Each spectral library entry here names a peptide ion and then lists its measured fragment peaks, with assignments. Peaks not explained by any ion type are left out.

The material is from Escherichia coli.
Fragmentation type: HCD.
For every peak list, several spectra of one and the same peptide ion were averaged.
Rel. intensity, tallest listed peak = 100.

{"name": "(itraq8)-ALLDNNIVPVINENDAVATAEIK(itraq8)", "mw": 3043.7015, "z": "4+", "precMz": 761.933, "data": {"1157.6959": [18, "b8"], "1058.6163": [32, "b7"], "1035.6272": [7, "y7"], "945.5318": [100, "b6"], "944.5228": [10, "y15 2+"], "936.5738": [29, "y6"], "865.5315": [17, "y5"], "831.4885": [22, "b5"], "764.4836": [18, "y4"], "717.4454": [22, "b4"], "693.4483": [22, "y3"], "602.4174": [27, "b3"], "564.4029": [32, "y2"], "553.3002": [9, "int PVINE"], "489.3330": [42, "b2"], "451.3173": [88, "y1"], "424.2578": [9, "y5-H2O 2+"], "376.2483": [34, "b1"], "310.2144": [11, "int IVP"], "305.2107": [18, "tag ion"], "244.0937": [8, "int NE"], "230.0780": [9, "int DN"], "229.0941": [6, "int NN"], "228.1347": [7, "int NI"], "197.1294": [49, "int VP"], "173.0928": [9, "int AT"], "169.1341": [39, "int VP-CO"], "155.0818": [9, "int AT-H2O"], "145.0999": [15, "int AT-CO"], "102.0559": [7, "imm E"]}}
Estimated confidence: 0.99

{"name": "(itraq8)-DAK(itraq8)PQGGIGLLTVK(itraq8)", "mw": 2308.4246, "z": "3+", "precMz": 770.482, "data": {"1386.8676": [22, "y11"], "934.6270": [23, "y6"], "923.5763": [25, "b3"], "871.5285": [17, "b12-H2O 2+"], "830.0074": [16, "b11 2+"], "773.4658": [38, "b10 2+"], "764.5212": [25, "y4"], "716.9234": [51, "b9 2+"], "688.4131": [22, "b8 2+"], "651.4351": [39, "y3"], "631.8701": [32, "b7 2+"], "603.3594": [12, "b6 2+"], "574.8486": [16, "b5 2+"], "550.3868": [28, "y2"], "491.2763": [28, "b2"], "463.2864": [9, "a2"], "462.2918": [57, "b3 2+"], "451.3178": [85, "y1"], "420.2390": [100, "b1"], "340.1630": [12, "int PQGG"], "305.2111": [37, "tag ion"], "101.0718": [10, "imm Q"]}}
Estimated confidence: 0.99

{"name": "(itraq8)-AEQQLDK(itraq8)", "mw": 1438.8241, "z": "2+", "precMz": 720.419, "data": {"1064.5878": [8, "y6"], "989.5206": [26, "b6"], "874.4924": [10, "b5"], "761.4084": [22, "b4"], "679.4305": [8, "y3"], "633.3507": [20, "b3"], "566.3448": [15, "y2"], "505.2916": [31, "b2"], "477.3006": [8, "a2"], "451.3170": [50, "y1"], "376.2484": [100, "b1"], "348.2535": [10, "a1"], "305.2107": [38, "tag ion"]}}
Estimated confidence: 0.99

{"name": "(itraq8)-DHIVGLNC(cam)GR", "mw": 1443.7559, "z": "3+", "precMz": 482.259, "data": {"888.4708": [3, "y8"], "775.3910": [27, "y7"], "676.3219": [25, "y6"], "619.3000": [3, "y5"], "557.2977": [31, "b2"], "539.2861": [3, "b2-H2O"], "529.3016": [11, "a2"], "506.2160": [4, "y4"], "489.1881": [3, "y4-NH3"], "420.2382": [61, "b1"], "375.1471": [3, "y3-NH3"], "335.6955": [3, "b3 2+"], "305.2105": [7, "tag ion"], "279.1524": [36, "b2 2+"], "275.0820": [3, "int NC(cam)"], "270.1469": [3, "b2-H2O 2+"], "175.1198": [11, "y1"], "158.0932": [7, "y1-NH3"], "157.0980": [6, "int VG"], "110.0720": [100, "imm H"]}}
Estimated confidence: 0.99

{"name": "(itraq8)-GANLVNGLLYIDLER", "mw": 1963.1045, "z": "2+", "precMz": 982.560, "data": {"1660.9360": [91, "b13"], "1532.8799": [21, "y13 iso1"], "1531.8553": [15, "y13"], "1304.7179": [13, "y11"], "1205.6597": [28, "y10"], "1091.6110": [15, "y9"], "930.5359": [12, "b7"], "873.5183": [12, "b6"], "808.4308": [12, "y6"], "759.4776": [22, "b5"], "660.4008": [33, "b4"], "632.4086": [18, "a4"], "547.3171": [51, "b3"], "532.2830": [12, "y4"], "433.2727": [26, "b2"], "417.2498": [87, "y3"], "405.2784": [19, "a2"], "362.2346": [44, "b1"], "305.2127": [36, "tag ion"], "175.1208": [100, "y1"], "136.0771": [33, "imm Y"], "102.0565": [12, "imm E"]}}
Estimated confidence: 0.99

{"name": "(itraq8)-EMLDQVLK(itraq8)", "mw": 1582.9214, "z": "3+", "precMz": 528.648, "data": {"1020.5329": [5, "b6"], "921.4642": [37, "b5"], "893.4669": [6, "a5"], "793.4053": [38, "b4"], "678.3777": [24, "b3"], "663.4687": [11, "y3"], "650.3839": [7, "a3"], "565.2937": [64, "b2"], "564.4007": [70, "y2"], "537.2990": [9, "a2"], "451.3164": [100, "y1"], "434.2536": [71, "b1"], "360.1617": [6, "int MLD"], "305.2104": [19, "tag ion"], "282.7045": [6, "y2 2+"], "245.1318": [6, "int ML"], "244.0930": [15, "int DQ"], "229.1189": [16, "int LD"], "217.1365": [8, "int ML-CO"], "104.0534": [21, "imm M"], "102.0556": [10, "imm E"], "101.0715": [22, "imm Q"]}}
Estimated confidence: 0.99